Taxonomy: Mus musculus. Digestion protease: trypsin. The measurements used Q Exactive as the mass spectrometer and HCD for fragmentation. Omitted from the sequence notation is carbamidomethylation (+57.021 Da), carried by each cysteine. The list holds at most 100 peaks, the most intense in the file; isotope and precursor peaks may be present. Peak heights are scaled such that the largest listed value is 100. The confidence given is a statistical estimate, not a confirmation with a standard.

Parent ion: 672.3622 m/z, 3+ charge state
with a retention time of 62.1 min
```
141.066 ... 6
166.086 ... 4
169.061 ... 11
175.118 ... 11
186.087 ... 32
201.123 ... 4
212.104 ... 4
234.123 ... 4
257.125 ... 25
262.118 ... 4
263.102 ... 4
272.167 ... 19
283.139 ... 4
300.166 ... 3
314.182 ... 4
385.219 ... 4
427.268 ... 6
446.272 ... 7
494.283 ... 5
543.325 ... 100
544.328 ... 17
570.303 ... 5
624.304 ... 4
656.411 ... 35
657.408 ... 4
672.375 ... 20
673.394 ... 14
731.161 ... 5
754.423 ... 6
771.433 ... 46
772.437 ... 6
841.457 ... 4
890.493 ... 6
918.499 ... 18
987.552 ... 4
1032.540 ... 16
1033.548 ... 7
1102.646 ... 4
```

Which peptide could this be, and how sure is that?
ANAAK(gg)ALGTANFDLPASLR 0.99

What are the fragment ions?
  169.061 b2-17
  175.118 y1
  186.087 b2
  201.123 SL internal
  234.123 NF-28 internal
  257.125 b3
  262.118 NF internal
  263.102 FD internal
  272.167 y5^2
  314.182 AK(gg) internal
  385.219 AAK(gg) internal
  427.268 K(gg)AL internal
  446.272 y4
  543.325 y5
  544.328 y5+i
  570.303 b5
  624.304 b6-17
  656.411 y6
  657.408 y6+i
  754.423 b7
  771.433 y7
  772.437 y7+i
  918.499 y8
  1032.540 y9
  1033.548 y9+i